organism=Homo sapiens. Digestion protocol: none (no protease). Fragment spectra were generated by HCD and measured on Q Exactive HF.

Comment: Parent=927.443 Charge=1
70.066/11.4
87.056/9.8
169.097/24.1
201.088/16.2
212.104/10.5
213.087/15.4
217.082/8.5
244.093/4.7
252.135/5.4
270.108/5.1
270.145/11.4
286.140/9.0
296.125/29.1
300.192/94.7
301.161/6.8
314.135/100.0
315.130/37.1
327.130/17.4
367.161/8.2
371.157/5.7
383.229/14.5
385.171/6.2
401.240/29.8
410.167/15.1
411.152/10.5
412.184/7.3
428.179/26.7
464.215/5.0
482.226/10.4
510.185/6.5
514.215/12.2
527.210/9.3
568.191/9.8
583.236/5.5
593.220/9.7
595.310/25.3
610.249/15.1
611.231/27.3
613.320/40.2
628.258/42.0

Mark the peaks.
y(3)	300.192
y(4)	401.240
y(6)	613.320
b(2)	201.088
b(3)	315.130
b(4)	412.184
b(5)	527.210
b(6)	628.258
y(4)-H2O	383.229
y(6)-H2O	595.310
b(5)-NH3	510.185
b(6)-H2O	610.249
b(6)-NH3	611.231
internal-PA	169.097
internal-NP	212.104
internal-PD	213.087
internal-DT	217.082
internal-EN	244.093
internal-TPA-H2O	252.135
internal-TPA	270.145
internal-PDT-H2O	296.125
internal-PDT	314.135
internal-NPD	327.130
internal-DTPA	385.171
internal-NPDT	428.179
internal-PDTPA	482.226
P immonium	70.066
N immonium	87.056

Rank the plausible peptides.
AENPDTPAL
Chance of being right: 99%

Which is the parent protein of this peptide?
Protein Daple (CCDC88C, Q9P219), residues 1455 to 1463.

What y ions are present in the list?
y3, y4 and y6.